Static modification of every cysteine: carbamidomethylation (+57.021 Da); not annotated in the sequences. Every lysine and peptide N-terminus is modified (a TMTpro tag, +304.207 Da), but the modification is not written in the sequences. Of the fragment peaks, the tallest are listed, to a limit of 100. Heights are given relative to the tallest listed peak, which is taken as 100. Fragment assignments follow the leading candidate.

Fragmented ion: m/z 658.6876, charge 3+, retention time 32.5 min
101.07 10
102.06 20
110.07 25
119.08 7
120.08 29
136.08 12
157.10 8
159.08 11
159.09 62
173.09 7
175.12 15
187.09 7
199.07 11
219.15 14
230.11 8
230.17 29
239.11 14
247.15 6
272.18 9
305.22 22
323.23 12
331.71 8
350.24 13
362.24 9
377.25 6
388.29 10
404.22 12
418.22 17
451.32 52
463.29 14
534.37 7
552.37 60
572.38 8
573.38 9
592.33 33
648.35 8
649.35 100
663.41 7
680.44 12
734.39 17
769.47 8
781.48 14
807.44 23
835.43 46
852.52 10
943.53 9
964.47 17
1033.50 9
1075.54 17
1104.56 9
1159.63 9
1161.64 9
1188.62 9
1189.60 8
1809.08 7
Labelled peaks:
451.32: y1 +K
552.37: y2 +T
680.44: y3 +Q
781.48: y4 +T
852.52: y5 +A
362.24: b1 +G
463.29: b2 +T
592.33: b3 +E
649.35: b4 +G
835.43: b5 +W
964.47: b6 +E
663.41: y3-NH3
331.71: y3-H2O++
1033.50: b7-H2O
807.44: a5
159.08: SA internal
173.09: AT internal
230.11: TQ internal
101.07: immonium Q
102.06: immonium E
159.09: immonium W
305.22: cleaved tag
Likeliest peptide: GTEGWESAATQTK
Posterior probability: 0.99
Modifications: only the fixed ones; Molecular formula: C73[13C]14H138N18[15N]4O29; Intensity explained: 59%; Backbone bonds with an ion: 11 of 12; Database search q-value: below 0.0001; Protein match: Trinucleotide repeat-containing gene 6B protein (Tnrc6b, Q8BKI2); Taxon: Mus musculus; Neutral mass: 1973.041 Da; Order not shown by the fragments: S7-A8

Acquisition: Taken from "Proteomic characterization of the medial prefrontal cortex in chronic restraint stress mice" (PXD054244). Taxon: Mus musculus. Medial prefrontal cortex lysed in SDS buffer with protease inhibitors, reduced with DTT, alkylated with iodoacetamide, acetone precipitated, digested, TMT labelled; LC-MS/MS on Orbitrap Fusion Lumos. Sample conditions: material: medial prefrontal cortex. Digest: trypsin. Instrument = Orbitrap Fusion Lumos.